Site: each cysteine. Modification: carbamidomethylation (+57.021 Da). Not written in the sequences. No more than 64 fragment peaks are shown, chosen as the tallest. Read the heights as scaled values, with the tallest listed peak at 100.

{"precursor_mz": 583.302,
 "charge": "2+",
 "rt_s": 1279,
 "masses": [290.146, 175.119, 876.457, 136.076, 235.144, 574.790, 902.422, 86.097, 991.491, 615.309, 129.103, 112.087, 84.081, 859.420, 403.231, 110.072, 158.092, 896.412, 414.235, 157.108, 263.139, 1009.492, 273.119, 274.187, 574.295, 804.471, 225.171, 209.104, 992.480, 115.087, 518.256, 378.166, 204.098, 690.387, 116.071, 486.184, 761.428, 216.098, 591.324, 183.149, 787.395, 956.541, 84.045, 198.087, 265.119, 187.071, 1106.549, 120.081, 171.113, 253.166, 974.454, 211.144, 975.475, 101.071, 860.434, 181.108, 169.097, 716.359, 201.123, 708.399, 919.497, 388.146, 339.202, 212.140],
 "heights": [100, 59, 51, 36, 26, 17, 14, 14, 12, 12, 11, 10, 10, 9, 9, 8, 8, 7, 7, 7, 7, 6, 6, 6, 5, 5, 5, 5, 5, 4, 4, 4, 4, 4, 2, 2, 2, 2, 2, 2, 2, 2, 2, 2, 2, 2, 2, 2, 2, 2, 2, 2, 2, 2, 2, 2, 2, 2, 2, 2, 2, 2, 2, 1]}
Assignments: y1 +R (175.119), y2 +D (290.146), y8 (896.412), y9 +L (1009.492), b5 (591.324), b6 +V (690.387), b7 +A (761.428), b8 +D (876.457), b9 +D (991.491), y1-H2O (157.108), y1-NH3 (158.092), y2-NH3 (273.119), y3-NH3 (388.146), b2-NH3 (253.166), b9-NH3 (974.454), precursor-H2O(2+) (574.295), precursor-NH3(2+) (574.790), int(AV) (171.113), int(AD) (187.071), int(LS) (201.123), immonium L/I (86.097), immonium R-NH3 (112.087), immonium Y (136.076)
Best hit: RLSYAVADDR (very strong)
Calculated mass: 1164.5887 Da
Share of listed intensity explained: 65%
Backbone bonds with an ion: 7 of 9
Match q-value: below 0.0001
Source protein: Cyclic nucleotide-binding domain protein (MXAN_6249, Q1CYZ5)
Residues: 61-70
Protein's organism: Myxococcus xanthus
Neutral mass: 1164.589 Da
Residues the ladder does not order: S3-A5

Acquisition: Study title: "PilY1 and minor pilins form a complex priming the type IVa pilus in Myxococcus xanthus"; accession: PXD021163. The sample is from Myxococcus xanthus DK 1622. Conditions of this sample: strain: DK1622 derivative. Peptides were generated by digestion with trypsin. Recorded on Q Exactive.